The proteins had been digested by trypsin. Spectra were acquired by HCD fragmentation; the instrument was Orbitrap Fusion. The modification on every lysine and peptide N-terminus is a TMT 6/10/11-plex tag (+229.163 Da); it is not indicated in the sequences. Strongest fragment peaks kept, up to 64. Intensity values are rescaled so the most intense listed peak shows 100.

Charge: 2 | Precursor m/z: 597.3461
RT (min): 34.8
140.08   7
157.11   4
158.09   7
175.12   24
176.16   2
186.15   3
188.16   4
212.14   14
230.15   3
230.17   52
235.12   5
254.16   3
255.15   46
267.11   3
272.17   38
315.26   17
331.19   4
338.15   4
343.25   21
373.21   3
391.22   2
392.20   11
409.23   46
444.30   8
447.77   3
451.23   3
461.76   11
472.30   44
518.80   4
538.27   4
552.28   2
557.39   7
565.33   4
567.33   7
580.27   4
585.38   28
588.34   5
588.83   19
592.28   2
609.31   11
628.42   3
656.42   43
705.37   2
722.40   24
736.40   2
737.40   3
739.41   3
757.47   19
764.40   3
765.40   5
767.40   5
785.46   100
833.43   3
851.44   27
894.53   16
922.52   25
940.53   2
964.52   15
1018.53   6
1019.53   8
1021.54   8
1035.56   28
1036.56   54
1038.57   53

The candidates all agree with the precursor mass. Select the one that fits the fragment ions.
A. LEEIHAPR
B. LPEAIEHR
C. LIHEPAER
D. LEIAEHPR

Result: D, LEIAEHPR.

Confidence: confident
Assigned peaks: 157.11 -> y1-H2O+, 158.09 -> y1-NH3+, 175.12 -> y1+, 230.17 -> whole tag, 235.12 -> internal HP, 254.16 -> y2-H2O+, 255.15 -> y2-NH3+, 267.11 -> internal EH, 272.17 -> y2+, 315.26 -> a1+, 338.15 -> internal AEH, 343.25 -> b1+, 391.22 -> y3-H2O+, 392.20 -> y3-NH3+, 409.23 -> y3+, 444.30 -> a2+, 451.23 -> internal IAEH, 461.76 -> b6++, 472.30 -> b2+, 538.27 -> y4+, 557.39 -> a3+, 585.38 -> b3+, 588.34 -> parent-H2O++, 588.83 -> parent-NH3++, 592.28 -> y5-NH3+, 609.31 -> y5+, 628.42 -> a4+, 656.42 -> b4+, 705.37 -> y6-NH3+, 722.40 -> y6+, 757.47 -> a5+, 785.46 -> b5+, 833.43 -> y7-H2O+, 851.44 -> y7+, 894.53 -> a6+, 922.52 -> b6+